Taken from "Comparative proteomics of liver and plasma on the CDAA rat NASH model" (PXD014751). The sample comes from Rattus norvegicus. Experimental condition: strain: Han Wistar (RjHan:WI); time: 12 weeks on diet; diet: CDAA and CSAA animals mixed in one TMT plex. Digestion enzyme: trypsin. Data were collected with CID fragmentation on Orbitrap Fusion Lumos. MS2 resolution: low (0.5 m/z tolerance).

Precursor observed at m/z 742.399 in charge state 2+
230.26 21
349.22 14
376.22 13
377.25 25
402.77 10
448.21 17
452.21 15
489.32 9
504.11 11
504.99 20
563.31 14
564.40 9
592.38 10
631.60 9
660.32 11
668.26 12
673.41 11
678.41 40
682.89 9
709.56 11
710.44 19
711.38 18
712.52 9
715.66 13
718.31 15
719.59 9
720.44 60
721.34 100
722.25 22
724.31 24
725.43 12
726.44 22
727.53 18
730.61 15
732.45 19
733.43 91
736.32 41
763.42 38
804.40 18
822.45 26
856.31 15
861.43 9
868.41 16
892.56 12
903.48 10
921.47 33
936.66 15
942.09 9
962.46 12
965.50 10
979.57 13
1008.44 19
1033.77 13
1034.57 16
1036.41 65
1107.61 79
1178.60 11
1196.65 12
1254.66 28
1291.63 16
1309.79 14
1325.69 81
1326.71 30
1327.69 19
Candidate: (+229.16)-FAGSETVSSTLR (99%)
PTMs: a TMT 6/10/11-plex tag on the N-terminus; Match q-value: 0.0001; Order not fixed by the main ion series: S9-T10
Fragment matches: 563.31: y5, 763.42: y7, 892.56: y8, 979.57: y9, 1036.41: y10, 1107.61: y11, 377.25: b1, 448.21: b2, 592.38: b4, 721.34: b5, 822.45: b6, 921.47: b7, 1008.44: b8, 1196.65: b10, 1309.79: b11, 962.46: y9-NH3, 804.40: b6-H2O, 903.48: b7-H2O, 1178.60: b10-H2O, 1291.63: b11-H2O, 349.22: a1, 733.43: precursor-H2O++, 722.25: b5 13C